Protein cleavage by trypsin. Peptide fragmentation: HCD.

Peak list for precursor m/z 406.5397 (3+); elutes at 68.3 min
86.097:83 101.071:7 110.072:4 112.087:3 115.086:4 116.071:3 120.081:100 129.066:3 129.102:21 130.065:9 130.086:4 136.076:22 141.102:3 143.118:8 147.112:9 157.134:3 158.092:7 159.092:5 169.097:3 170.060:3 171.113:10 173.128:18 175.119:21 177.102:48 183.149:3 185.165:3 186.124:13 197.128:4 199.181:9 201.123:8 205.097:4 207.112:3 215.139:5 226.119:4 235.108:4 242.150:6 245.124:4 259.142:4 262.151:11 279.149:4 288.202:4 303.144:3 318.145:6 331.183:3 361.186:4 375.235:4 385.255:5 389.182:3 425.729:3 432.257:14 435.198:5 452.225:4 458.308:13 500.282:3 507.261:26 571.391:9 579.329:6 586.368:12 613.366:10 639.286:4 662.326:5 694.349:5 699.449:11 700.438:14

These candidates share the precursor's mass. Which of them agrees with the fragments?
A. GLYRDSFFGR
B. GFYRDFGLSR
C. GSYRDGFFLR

B.

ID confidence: 99%
Interpreted peaks: imm(L/I) at 86.097, imm(R-NH3) at 112.087, imm(F) at 120.081, imm(Y) at 136.076, int. GL-CO at 143.118, y1-NH3 at 158.092, int. GL at 171.113, int. LS-CO at 173.128, y1 at 175.119, a2 at 177.102, int. LS at 201.123, b2 at 205.097, y2-NH3 at 245.124, y2 at 262.151, y3 at 375.235, y7(2+) at 425.729, y4 at 432.257, int. YRD at 435.198, y8(2+) at 507.261, y5 at 579.329, b5 at 639.286, y6 at 694.349